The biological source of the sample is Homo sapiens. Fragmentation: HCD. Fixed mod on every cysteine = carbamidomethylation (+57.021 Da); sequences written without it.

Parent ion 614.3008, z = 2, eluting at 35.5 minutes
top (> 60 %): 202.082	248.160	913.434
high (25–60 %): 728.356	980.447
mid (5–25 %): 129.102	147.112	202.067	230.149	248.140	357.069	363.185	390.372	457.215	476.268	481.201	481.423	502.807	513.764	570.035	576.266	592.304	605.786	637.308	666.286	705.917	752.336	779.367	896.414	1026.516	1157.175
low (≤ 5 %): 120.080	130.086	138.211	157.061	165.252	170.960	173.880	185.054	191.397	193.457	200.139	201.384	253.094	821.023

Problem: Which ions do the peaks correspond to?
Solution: y1+ = 147.112; y2+ = 248.160; y3+ = 363.185; y4+ = 476.268; y6+ = 728.356; y8+ = 913.434; y8++ = 457.215; y9+ = 1026.516; y9++ = 513.764; b2+ = 202.082; b6+ = 637.308; b7+ = 752.336; b9+ = 980.447; y1-H2O+ = 129.102; y1-NH3+ = 130.086; y2-H2O+ = 230.149; y8-NH3+ = 896.414; b2-NH3+ = 185.054; p-NH3++ = 605.786; internal HD = 253.094; internal HDLD = 481.201

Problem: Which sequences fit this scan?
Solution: SNIGQHDLDTK (prob. 99%)

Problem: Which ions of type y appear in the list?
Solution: y1, y2, y3, y4, y6, y8 and y9.